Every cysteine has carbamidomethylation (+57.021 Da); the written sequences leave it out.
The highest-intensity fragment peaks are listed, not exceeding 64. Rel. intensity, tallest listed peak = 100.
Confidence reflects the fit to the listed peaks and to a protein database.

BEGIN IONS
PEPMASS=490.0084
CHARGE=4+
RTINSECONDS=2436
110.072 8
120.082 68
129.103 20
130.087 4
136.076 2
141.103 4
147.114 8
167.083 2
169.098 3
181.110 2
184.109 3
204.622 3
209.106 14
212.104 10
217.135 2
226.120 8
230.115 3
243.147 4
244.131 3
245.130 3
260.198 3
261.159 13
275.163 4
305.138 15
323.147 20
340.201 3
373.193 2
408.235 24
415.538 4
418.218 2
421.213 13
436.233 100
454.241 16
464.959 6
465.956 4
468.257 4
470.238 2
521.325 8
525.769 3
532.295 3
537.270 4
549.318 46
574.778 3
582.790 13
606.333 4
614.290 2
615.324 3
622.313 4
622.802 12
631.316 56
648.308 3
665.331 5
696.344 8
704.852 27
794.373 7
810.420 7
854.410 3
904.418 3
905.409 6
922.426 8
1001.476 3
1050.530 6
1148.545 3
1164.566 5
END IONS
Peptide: HANIIFPNKQEQEFNK
ID confidence: 0.99
Elemental formula: C88H133N25O26
Calculated mass: 1955.9854 Da
Intensity explained: 90%
Bond coverage: 13 of 15
From protein: DNA polymerase epsilon catalytic subunit A (POLE, Q07864)
Precursor neutral mass: 1956.004 Da
Peak identities:
mz,ion
147.114,y1 +K
261.159,y2 +N
537.270,y4 +EF
665.331,y5 +Q
794.373,y6 +E
922.426,y7 +Q
1050.530,y8 +K
525.769,y8(2+)
1164.566,y9 +N
582.790,y9(2+)
631.316,y10(2+) +P
421.213,y10(3+)
704.852,y11(2+) +F
470.238,y11(3+)
209.106,b2 +HA
323.147,b3 +N
436.233,b4 +I
549.318,b5 +I
275.163,b5(2+)
454.241,b8(2+) +FPN
129.103,y1-H2O
130.087,y1-NH3
243.147,y2-H2O
244.131,y2-NH3
648.308,y5-NH3
904.418,y7-H2O
905.409,y7-NH3
622.313,y10-H2O(2+)
622.802,y10-NH3(2+)
696.344,y11-NH3(2+)
305.138,b3-H2O
418.218,b4-H2O
532.295,b5-NH3
181.110,a2
408.235,a4
521.325,a5
184.109,int PN-CO
212.104,int PN
217.135,int FP-CO
245.130,int FP
340.201,int PNK
468.257,int PNKQ
110.072,Imm-H
120.082,Imm-F

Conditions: Source species: Homo sapiens. MS/MS fragmentation: HCD.